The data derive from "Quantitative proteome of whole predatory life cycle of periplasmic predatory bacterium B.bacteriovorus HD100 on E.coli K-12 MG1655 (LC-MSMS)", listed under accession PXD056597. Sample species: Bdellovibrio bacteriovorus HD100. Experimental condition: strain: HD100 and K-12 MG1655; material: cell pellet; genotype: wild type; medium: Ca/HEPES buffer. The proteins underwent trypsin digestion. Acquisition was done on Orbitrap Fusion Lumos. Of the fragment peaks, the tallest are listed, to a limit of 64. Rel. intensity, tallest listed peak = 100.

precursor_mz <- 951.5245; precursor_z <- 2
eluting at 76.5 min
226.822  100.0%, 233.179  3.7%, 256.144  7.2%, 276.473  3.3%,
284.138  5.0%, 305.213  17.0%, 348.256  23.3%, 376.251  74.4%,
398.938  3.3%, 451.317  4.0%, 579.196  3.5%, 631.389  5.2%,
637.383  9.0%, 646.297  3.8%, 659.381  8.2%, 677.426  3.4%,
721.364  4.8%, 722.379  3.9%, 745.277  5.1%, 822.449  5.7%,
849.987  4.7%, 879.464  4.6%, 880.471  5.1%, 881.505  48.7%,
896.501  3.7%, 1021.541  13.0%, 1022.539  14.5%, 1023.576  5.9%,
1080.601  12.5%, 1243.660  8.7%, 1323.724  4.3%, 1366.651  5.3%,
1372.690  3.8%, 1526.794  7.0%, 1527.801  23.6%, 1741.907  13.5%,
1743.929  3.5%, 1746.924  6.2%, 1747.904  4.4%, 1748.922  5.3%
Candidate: (+304.21)-APWYGAAPFK(+304.21)GE [very strong]
Modified residues: a TMTpro tag on the N-terminus and a TMTpro tag on K10 | Chemical formula: C79[13C]14H134N16[15N]4O22 | Calculated mass: 1901.0333 Da | Mass error: +0.6 ppm | Share of listed intensity explained: 57% | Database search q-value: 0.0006 | Observed mass: 1901.034 Da
Interpreted peaks: PW-CO internal at 256.144, PW internal at 284.138, cleaved tag at 305.213, a1 at 348.256, b1 at 376.251, a3 at 631.389, y3 at 637.383, PWYGAA internal at 646.297, b3 at 659.381, PFK(+304.21) internal at 677.426, b4 at 822.449, b5 at 879.464, b5 M+1 at 880.471, y5 at 881.505, b7 at 1021.541, b7 M+1 at 1022.539, y7 at 1023.576, y8 at 1080.601, y9 at 1243.660, y11 at 1526.794